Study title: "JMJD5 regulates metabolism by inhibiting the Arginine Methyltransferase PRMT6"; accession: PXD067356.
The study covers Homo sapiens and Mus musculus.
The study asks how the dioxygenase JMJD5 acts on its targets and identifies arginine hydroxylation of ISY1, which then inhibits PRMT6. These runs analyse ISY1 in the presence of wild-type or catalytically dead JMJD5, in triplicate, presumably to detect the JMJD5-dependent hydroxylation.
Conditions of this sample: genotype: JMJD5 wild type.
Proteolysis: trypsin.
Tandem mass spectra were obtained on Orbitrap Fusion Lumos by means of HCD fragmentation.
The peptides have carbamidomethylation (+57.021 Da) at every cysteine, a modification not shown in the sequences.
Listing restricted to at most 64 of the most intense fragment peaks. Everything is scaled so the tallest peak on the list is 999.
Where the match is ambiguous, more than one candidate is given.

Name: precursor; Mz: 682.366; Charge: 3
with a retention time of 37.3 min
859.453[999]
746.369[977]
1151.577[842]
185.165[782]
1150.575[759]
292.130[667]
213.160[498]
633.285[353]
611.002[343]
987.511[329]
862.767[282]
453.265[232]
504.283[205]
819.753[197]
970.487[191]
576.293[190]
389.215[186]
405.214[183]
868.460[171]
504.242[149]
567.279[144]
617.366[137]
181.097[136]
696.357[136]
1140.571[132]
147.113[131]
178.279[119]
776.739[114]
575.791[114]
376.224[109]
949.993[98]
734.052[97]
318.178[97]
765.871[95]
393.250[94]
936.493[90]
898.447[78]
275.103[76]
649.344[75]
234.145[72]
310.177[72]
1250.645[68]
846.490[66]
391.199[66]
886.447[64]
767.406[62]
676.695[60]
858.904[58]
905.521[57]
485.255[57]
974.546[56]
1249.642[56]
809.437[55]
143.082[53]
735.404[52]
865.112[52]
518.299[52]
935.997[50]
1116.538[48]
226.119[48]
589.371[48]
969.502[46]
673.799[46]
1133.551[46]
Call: VN[Deamidated]GRPLEMIEPRTLQYK, 65%
Annotated peaks:
859.453[999] b15-H2O++
746.369[977] ?
1151.577[842] ?
185.165[782] ?
1150.575[759] ?
292.130[667] ?
213.160[498] ?
633.285[353] ?
611.002[343] y15+++
987.511[329] ?
862.767[282] ?
453.265[232] y7++
504.283[205] ?
819.753[197] ?
970.487[191] ?
576.293[190] ?
389.215[186] ?
405.214[183] ?
868.460[171] b15++
504.242[149] ?
567.279[144] ?
617.366[137] ?
181.097[136] ?
696.357[136] ?
1140.571[132] b10
147.113[131] y1
178.279[119] ?
776.739[114] ?
575.791[114] ?
376.224[109] ?
949.993[98] b16++
734.052[97] ?
318.178[97] y5-NH3++
765.871[95] ?
393.250[94] ?
936.493[90] ?
898.447[78] b8
275.103[76] ?
649.344[75] y16+++
234.145[72] ?
310.177[72] y2
1250.645[68] ?
846.490[66] ?
391.199[66] ?
886.447[64] ?
767.406[62] b7
676.695[60] p-NH3+++
858.904[58] ?
905.521[57] y7
485.255[57] ?
974.546[56] ?
1249.642[56] ?
809.437[55] y13++
143.082[53] ?
735.404[52] ?
865.112[52] ?
518.299[52] ?
935.997[50] ?
1116.538[48] ?
226.119[48] ?
589.371[48] ?
969.502[46] ?
673.799[46] ?
1133.551[46] ?